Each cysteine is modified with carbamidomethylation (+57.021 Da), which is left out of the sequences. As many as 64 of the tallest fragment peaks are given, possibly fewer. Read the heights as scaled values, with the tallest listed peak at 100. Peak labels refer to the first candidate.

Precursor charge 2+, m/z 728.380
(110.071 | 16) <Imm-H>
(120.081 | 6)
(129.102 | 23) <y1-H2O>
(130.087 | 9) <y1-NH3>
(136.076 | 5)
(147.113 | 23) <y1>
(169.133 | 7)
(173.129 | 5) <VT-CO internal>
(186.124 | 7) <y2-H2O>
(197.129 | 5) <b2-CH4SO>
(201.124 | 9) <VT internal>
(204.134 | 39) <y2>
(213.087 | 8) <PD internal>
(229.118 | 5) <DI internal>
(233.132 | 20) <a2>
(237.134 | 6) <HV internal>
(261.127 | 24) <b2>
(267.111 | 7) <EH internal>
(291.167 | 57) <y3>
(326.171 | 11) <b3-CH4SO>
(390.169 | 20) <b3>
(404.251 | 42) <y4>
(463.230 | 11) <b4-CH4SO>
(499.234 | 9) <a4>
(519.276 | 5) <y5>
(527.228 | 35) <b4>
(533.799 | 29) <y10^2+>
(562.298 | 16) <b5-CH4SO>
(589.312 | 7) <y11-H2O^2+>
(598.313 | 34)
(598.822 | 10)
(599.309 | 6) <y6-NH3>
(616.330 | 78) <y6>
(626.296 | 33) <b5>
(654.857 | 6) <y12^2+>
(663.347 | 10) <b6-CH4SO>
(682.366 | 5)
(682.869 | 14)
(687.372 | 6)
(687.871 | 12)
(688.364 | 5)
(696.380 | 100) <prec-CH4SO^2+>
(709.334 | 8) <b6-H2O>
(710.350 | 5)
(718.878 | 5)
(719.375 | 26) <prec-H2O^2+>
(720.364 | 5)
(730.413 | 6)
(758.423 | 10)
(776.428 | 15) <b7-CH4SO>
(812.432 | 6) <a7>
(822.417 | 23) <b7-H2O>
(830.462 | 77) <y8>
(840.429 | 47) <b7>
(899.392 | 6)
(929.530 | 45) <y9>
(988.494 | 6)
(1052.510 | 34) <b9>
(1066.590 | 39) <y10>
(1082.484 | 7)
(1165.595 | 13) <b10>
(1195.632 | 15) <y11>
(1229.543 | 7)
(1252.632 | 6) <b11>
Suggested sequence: M[Oxidation]LEHVTLPDISGK
Certainty: confident
Share of listed intensity explained: 87%
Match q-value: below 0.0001
Measured neutral mass: 1454.745 Da
Residues the ladder does not order: T6-L7

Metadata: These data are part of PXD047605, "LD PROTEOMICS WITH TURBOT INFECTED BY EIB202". Sample species: Scophthalmus maximus. The sample: material: liver lipid droplets; time: 48 hours post-injection; treatment: PBS injection (control). Enzyme used for proteolysis: trypsin. The instrument in this experiment was Q Exactive HF; ions were fragmented by HCD.